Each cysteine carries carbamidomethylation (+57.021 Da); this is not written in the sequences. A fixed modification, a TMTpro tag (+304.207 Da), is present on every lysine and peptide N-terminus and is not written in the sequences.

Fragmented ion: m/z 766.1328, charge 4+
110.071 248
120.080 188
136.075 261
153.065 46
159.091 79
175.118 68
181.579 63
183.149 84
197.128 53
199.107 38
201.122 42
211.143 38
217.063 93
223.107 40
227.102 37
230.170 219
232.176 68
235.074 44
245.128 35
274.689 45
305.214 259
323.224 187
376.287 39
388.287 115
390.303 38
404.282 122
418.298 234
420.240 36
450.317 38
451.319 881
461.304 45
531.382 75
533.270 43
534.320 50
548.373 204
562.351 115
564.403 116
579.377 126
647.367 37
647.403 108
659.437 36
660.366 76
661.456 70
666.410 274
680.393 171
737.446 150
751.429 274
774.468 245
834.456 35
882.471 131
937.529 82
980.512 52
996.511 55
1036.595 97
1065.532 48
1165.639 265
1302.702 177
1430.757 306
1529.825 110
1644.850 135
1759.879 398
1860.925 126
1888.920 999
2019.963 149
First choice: ILQDYVEHQVDDEMM[Oxidation]SAASQK
Reliability: 0.70
Other contenders: ILQDYVEHQVDDEM[Oxidation]MSAASQK - 0.30
Protein's organism: Mus musculus
Precursor neutral mass: 3060.502 Da
Peak assignments for the leading candidate:
m/z 110.07: Imm-H
m/z 136.08: Imm-Y
m/z 217.06: M[Oxidation]S-H2O internal
m/z 235.07: M[Oxidation]S internal
m/z 305.21: intact tag
m/z 390.30: a1
m/z 418.30: b1
m/z 451.32: y1
m/z 531.38: b2
m/z 562.35: y2-NH3
m/z 579.38: y2
m/z 659.44: b3
m/z 666.41: y3
m/z 737.45: y4
m/z 774.47: b4
m/z 937.53: b5
m/z 1036.60: b6
m/z 1165.64: b7
m/z 1302.70: b8
m/z 1430.76: b9
m/z 1529.83: b10
m/z 1644.85: b11
m/z 1759.88: b12
m/z 1860.93: a13
m/z 1888.92: b13
m/z 2019.96: b14

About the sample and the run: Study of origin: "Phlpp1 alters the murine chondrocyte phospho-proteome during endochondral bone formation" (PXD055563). The sample comes from Mus musculus. Conditions of this sample: material: chondrocytes; extract: total protein (unenriched); fraction: 10. Protease for the digest: trypsin. The instrument used was Orbitrap Fusion Lumos.